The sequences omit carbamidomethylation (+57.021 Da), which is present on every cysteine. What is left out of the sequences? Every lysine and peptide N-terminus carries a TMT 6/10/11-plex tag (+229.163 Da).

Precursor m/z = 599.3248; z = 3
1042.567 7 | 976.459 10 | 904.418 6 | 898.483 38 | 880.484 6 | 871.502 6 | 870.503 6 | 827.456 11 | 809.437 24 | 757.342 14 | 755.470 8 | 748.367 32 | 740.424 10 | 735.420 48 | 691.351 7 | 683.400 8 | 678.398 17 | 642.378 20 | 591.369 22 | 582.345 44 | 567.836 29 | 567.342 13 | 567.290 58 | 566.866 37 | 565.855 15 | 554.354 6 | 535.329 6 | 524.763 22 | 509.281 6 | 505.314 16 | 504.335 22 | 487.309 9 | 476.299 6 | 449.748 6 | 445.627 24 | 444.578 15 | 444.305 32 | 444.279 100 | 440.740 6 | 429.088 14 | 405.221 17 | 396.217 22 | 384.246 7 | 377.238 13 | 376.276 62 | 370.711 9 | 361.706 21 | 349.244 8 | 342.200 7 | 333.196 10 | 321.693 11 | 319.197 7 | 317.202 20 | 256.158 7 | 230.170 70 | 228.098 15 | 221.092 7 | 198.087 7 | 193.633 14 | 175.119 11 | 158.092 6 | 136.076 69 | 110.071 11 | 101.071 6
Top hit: SPPATGSAYGSSQK
ID confidence: near certain, 99%
Also possible: none found
Chemical formula: C72[13C]8H128N18[15N]2O26
Theoretical neutral mass: 1794.9518 Da
Precursor error: +0.4 ppm
Matched intensity: 40%
Bond coverage: 10 of 13
Neutral mass: 1794.953 Da
Order taken from the database: P2-A4, G6-S7
What each peak is:
mz,ion
101.071,immonium Q
136.076,immonium Y
230.170,tag ion
317.202,b1
376.276,y1
440.740,y6-H2O++
449.748,y6++
487.309,y2-NH3
504.335,y2
554.354,a4
582.345,b4
591.369,y3
678.398,y4
683.400,b5
735.420,y5
809.437,b7-H2O
827.456,b7
898.483,b8

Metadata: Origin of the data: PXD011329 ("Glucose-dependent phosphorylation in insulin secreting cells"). The sample was sourced from Rattus norvegicus. The sample: strain: INS-1E; material: cell lysate; medium: Krebs-Ringer bicarbonate HEPES buffer; multiplexed conditions: high glucose 16.7 mM and low glucose 2.5 mM at 5, 30 and 60 min. Proteins were cut into peptides with trypsin. Acquired on LTQ Orbitrap Elite.